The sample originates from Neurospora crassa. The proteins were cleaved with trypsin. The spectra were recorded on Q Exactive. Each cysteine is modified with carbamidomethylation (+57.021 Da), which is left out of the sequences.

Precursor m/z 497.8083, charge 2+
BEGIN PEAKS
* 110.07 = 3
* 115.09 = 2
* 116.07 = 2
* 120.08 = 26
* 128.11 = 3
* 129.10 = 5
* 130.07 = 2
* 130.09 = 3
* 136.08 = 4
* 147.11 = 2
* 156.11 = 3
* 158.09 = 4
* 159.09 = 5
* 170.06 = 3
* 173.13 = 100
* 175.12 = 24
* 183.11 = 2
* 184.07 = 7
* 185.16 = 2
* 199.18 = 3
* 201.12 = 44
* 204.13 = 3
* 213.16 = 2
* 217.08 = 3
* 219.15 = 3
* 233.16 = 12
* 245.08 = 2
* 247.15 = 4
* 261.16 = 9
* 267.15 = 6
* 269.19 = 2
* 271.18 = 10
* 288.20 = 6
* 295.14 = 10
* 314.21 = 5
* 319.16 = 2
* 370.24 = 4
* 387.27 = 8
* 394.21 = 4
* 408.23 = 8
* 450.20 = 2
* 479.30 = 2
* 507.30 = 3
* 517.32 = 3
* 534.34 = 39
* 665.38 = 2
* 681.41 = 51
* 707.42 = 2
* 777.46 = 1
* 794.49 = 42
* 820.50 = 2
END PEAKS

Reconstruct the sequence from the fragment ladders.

The precursor ion (m/z 497.8083, charge 2+) has a neutral mass of 993.602 Da.

y series, reading in from the C-terminus, initial value water plus a proton (19.018):
y1 175.12: +156.10 = R
y2 288.20: +113.08 = L/I
y3 387.27: +99.07 = V
y4 534.34: +147.07 = F
y5 681.41: +147.07 = F
y6 794.49: +113.08 = L/I
Subtracting the last y ion from MH+: 200.12 = a gap that fits L/I + S, or T + V (order open)

The b-ion series, read from the N-terminus, with a start of 1.007 (one proton):
b2 201.12: +200.11 = a gap that fits L/I + S, or T + V (order open)
b3 314.21: +113.09 = L/I
b? 707.42: +393.21 = unidentified residues
b? 820.50: +113.08 = L/I
What remains between the final b ion and the whole peptide (MH+, less water)? 156.10 = R

Partial sequence: <200.11>LFFVLR. Leu and Ile weigh the same, so both are written L.

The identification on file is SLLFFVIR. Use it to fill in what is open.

200.11 Da is SL, whose residues add up to 200.116.
The whole peptide comes to 993.601 Da, against 993.602 measured.

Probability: 99%
Peak annotations: {"y1": 175.12, "y2": 288.20, "y3": 387.27, "y4": 534.34, "y5": 681.41, "y6": 794.49, "b2": 201.12, "b3": 314.21, "b6": 707.42, "b7": 820.50, "y1-17": 158.09, "y2-17": 271.18, "y3-17": 370.24, "y4-17": 517.32, "b2-18": 183.11, "a2": 173.13, "internal VI-28": 185.16, "internal VI": 213.16, "internal FV-28": 219.15, "internal LF-28": 233.16, "internal FV": 247.15, "internal LF": 261.16, "internal FF-28": 267.15, "internal FF": 295.14, "internal FFV": 394.21, "internal LFF": 408.23, "internal LFFV": 507.30, "Imm-F": 120.08}